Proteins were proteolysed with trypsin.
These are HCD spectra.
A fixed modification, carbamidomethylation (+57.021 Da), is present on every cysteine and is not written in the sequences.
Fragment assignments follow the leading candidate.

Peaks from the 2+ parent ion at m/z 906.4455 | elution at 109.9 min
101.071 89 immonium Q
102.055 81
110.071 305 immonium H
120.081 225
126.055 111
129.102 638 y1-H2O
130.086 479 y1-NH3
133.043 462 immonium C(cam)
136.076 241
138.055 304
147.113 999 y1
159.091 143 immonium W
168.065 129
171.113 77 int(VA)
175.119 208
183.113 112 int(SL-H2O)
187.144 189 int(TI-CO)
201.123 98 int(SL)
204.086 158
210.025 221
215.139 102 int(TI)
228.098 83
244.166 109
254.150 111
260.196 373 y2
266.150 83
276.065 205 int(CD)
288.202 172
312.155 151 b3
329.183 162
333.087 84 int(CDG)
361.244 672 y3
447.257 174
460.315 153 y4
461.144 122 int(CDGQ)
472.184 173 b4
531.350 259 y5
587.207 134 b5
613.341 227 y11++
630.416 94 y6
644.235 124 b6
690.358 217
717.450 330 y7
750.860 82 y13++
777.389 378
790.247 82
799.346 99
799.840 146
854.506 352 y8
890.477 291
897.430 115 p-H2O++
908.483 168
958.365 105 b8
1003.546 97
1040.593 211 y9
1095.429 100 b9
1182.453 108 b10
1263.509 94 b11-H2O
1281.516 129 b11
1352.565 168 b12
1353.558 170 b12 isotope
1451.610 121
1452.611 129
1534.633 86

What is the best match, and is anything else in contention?
* (pyro)-QSLCDGQWHSVAVTIK | 0.90

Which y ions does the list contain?
y1, y2, y3, y4, y5, y6, y7, y8, y9, y11 and y13.

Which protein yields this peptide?
Laminin subunit alpha-3 (LAMA3, Q16787), residues 3234 to 3249.